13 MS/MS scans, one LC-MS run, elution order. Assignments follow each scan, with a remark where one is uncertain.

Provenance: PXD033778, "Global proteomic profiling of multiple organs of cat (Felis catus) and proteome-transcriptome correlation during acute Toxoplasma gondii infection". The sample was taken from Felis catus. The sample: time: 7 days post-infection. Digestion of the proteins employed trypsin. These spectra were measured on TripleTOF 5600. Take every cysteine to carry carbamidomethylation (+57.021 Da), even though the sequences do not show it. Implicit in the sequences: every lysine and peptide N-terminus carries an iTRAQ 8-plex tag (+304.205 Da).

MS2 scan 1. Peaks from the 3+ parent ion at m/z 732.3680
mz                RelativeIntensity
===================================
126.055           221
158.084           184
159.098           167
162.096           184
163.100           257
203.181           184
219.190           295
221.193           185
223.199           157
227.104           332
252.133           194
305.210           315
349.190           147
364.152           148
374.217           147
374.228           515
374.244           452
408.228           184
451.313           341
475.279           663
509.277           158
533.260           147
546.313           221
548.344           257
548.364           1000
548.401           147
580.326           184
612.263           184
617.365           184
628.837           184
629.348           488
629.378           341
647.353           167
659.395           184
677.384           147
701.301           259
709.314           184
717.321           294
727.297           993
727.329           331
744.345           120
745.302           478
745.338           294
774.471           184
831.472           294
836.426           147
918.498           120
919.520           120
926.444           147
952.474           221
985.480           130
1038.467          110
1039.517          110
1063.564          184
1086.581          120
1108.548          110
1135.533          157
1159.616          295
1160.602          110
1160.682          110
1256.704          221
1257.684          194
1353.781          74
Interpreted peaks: none made
Interpretation: not identified

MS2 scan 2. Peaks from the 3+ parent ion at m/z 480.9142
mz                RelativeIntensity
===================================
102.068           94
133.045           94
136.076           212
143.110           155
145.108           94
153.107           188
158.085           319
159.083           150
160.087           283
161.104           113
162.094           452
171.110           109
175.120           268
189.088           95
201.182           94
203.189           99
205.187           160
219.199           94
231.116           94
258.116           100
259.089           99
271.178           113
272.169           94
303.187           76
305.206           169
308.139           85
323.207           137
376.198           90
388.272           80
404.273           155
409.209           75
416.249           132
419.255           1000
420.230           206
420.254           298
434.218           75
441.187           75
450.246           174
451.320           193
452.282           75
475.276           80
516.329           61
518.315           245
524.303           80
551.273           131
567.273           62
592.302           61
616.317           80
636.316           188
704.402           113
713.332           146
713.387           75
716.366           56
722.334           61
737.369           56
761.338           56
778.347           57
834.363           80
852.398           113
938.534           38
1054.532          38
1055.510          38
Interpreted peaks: 175.120 = y1, 450.246 = y4, 636.316 = y6, 737.369 = y7, 852.398 = y8, 419.255 = b1, 518.315 = b2, 376.198 = y3-NH3, 834.363 = y8-H2O
Interpretation: NVADTGEGAFR, probability 85%
Modifications: only the fixed ones; Stretches of unproven order: G6-E7, G8-F10

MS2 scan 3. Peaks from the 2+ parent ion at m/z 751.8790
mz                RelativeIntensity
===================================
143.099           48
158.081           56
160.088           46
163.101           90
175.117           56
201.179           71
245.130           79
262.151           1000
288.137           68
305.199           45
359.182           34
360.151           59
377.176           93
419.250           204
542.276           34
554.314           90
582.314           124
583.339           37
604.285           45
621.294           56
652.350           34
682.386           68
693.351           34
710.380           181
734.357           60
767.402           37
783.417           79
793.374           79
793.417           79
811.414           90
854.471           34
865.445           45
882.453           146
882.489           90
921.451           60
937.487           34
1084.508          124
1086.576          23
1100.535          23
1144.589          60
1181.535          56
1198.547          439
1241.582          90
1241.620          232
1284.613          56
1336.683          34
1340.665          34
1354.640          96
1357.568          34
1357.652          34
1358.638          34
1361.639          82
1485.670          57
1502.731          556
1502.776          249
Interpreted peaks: none made
Interpretation: no confident match

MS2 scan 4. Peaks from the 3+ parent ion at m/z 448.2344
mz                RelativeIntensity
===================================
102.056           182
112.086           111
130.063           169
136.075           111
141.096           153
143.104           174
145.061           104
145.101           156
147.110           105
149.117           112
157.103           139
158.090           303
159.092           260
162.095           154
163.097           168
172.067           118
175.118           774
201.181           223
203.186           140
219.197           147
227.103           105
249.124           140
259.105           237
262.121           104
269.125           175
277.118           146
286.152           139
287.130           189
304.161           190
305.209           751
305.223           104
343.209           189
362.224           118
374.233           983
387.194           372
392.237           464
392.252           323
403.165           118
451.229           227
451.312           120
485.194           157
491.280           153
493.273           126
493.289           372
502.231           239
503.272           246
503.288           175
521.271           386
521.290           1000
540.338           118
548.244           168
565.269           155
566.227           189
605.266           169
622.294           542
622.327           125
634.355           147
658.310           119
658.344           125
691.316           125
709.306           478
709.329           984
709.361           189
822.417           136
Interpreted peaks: 175.118 = y1, 304.161 = y2, 451.229 = y3, 565.269 = y4, 622.294 = y5, 709.329 = y6, 822.417 = y7, 392.252 = b1, 521.290 = b2, 158.090 = y1-NH3, 286.152 = y2-H2O, 287.130 = y2-NH3, 548.244 = y4-NH3, 605.266 = y5-NH3, 691.316 = y6-H2O, 503.272 = b2-H2O, 493.289 = a2, 259.105 = SGN internal, 102.056 = E immonium, 112.086 = R-NH3 immonium
Interpretation: SELSGNFER, probability 99%
Modifications: only the fixed ones; Stretches of unproven order: none

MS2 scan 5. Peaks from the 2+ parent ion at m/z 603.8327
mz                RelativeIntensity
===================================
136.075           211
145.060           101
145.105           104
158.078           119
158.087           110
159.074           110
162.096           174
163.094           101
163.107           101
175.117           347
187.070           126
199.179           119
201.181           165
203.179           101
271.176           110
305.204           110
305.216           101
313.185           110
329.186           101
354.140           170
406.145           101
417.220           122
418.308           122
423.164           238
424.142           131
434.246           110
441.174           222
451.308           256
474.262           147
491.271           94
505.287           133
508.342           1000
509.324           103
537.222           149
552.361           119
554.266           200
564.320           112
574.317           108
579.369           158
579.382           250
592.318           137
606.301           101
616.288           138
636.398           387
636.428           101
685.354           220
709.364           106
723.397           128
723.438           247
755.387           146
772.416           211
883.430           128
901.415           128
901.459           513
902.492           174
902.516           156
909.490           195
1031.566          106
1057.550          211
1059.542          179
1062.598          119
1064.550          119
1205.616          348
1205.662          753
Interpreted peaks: none made
Interpretation: none found

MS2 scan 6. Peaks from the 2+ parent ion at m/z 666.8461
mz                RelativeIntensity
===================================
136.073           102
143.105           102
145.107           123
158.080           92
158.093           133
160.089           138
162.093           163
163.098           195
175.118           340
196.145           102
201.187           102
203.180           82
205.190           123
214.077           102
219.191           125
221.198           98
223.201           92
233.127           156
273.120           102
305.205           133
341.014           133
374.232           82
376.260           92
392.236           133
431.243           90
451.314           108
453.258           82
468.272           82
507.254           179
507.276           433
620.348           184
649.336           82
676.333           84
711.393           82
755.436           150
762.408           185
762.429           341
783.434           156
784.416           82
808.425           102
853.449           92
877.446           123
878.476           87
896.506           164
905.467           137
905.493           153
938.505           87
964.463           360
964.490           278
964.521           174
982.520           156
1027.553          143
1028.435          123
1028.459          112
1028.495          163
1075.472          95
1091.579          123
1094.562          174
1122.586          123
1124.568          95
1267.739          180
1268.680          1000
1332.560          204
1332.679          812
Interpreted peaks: none made
Interpretation: none found

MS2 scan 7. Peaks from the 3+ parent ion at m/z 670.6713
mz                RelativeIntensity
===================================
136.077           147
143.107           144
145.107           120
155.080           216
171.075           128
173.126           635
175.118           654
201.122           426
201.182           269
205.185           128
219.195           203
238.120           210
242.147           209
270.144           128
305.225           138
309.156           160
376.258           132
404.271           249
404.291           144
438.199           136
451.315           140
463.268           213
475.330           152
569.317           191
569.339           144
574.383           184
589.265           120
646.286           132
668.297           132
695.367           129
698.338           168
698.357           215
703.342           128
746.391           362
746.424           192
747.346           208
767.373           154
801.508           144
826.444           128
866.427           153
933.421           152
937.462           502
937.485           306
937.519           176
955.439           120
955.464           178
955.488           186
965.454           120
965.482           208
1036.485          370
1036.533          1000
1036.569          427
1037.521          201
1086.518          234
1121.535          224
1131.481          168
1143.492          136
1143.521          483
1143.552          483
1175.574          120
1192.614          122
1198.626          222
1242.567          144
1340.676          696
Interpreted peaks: none made
Interpretation: unassigned

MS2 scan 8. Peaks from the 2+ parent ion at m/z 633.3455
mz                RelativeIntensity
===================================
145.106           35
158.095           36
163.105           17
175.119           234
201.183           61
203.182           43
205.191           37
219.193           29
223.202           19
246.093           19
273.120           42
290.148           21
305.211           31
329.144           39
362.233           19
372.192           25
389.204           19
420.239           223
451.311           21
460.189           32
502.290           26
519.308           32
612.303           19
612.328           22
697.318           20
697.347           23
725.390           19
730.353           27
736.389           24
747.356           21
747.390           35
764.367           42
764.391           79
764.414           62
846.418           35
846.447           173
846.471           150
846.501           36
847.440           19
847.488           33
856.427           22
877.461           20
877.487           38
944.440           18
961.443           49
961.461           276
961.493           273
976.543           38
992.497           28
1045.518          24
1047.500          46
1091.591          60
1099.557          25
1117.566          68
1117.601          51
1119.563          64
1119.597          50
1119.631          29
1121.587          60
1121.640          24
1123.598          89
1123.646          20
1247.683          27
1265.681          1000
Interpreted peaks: 175.119 = y1, 290.148 = y2, 502.290 = y4, 747.390 = y6, 846.447 = y7, 420.239 = b1, 519.308 = b2, 764.391 = b4, 877.487 = b5, 976.543 = b6, 1091.591 = b7, 158.095 = y1-NH3, 273.120 = y2-NH3, 372.192 = y3-NH3, 730.353 = y6-NH3, 747.356 = b4-NH3, 1265.681 = parent, 305.211 = tag ion
Interpretation: DVNMLVDR, probability 75%

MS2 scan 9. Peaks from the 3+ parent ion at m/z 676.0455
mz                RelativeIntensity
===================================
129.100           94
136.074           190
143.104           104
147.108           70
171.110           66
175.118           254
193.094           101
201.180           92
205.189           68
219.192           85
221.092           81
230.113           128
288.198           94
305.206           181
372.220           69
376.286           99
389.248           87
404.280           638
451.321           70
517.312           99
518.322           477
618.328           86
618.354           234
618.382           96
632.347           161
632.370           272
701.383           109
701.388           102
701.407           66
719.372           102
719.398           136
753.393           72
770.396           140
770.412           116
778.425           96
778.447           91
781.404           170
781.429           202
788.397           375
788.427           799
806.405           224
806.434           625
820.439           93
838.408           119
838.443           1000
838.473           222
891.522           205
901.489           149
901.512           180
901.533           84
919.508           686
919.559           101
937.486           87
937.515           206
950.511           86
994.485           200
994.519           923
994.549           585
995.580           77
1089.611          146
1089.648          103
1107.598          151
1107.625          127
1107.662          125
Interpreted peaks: none made
Interpretation: unidentified

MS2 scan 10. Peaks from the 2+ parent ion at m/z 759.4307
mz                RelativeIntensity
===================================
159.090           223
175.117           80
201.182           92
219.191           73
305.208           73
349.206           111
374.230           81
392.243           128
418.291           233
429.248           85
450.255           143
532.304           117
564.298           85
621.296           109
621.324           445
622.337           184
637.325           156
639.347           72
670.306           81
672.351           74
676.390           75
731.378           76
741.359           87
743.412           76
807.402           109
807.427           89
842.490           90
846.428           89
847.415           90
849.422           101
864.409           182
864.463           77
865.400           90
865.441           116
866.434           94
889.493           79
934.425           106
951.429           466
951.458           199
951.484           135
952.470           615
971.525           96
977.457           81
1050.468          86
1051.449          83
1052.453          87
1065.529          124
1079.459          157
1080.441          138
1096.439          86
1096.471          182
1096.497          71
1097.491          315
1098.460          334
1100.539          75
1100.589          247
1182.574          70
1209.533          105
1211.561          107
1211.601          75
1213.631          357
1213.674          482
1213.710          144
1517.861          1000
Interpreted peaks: 175.117 = y1, 743.412 = y6, 842.490 = y7, 971.525 = y8, 1100.589 = y9, 418.291 = b1, 676.390 = b3, 889.493 = b5, 1213.631 = b8-NH3, 1517.861 = parent
Interpretation: LEEVNLNNIR, probability 90%
Modifications: only the fixed ones; Stretches of unproven order: L6-I9

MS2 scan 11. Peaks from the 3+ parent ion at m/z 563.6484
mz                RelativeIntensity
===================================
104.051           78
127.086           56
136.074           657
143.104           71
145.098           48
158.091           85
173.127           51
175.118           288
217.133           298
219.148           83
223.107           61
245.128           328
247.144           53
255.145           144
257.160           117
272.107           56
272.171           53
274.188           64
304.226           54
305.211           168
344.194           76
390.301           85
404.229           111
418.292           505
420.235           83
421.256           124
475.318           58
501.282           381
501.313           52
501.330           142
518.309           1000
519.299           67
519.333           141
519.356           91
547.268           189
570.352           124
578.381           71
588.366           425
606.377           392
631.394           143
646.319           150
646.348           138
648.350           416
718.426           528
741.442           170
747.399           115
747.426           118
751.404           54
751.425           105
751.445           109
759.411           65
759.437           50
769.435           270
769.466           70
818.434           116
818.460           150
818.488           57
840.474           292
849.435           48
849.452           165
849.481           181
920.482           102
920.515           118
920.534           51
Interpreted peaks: 175.118 = y1, 274.188 = y2, 421.256 = y3, 518.309 = y4, 631.394 = y5, 718.426 = y6, 849.452 = y7, 920.515 = y8, 418.292 = b1, 606.377 = b3, 769.435 = b4, 840.474 = b5, 158.091 = y1-NH3, 257.160 = y2-NH3, 404.229 = y3-NH3, 501.282 = y4-NH3, 501.330 = b2-H2O, 588.366 = b3-H2O, 751.425 = b4-H2O, 390.301 = a1, 578.381 = a3, 741.442 = a4, 217.133 = PF-CO internal, 219.148 = FV-CO internal, 245.128 = PF internal, 247.144 = FV internal, 344.194 = PFV internal, 104.051 = M immonium, 136.074 = Y immonium, 305.211 = tag ion
Interpretation: LTSYAMSIPFVR, probability 99%
Modifications: only the fixed ones; Stretches of unproven order: T2-S3

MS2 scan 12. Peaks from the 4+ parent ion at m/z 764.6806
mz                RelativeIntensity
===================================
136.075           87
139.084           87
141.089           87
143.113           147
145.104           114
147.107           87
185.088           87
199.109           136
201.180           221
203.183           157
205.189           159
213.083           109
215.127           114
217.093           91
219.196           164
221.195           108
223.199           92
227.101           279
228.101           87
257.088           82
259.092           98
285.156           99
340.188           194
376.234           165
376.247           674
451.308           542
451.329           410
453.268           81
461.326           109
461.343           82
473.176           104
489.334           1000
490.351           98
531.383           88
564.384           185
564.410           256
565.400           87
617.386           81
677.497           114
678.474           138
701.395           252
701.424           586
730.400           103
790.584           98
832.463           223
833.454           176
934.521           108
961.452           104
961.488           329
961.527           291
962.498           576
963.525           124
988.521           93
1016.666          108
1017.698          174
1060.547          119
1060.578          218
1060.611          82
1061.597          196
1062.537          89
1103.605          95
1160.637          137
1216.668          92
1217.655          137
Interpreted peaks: none made
Interpretation: unknown

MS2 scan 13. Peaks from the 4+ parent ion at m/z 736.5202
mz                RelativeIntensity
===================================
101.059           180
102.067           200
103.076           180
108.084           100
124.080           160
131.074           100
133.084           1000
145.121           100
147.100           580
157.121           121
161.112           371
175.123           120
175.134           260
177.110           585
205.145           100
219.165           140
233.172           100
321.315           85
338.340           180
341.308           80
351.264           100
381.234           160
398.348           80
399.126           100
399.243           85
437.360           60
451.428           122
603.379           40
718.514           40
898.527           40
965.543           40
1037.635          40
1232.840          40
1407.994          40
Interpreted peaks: none made
Interpretation: none found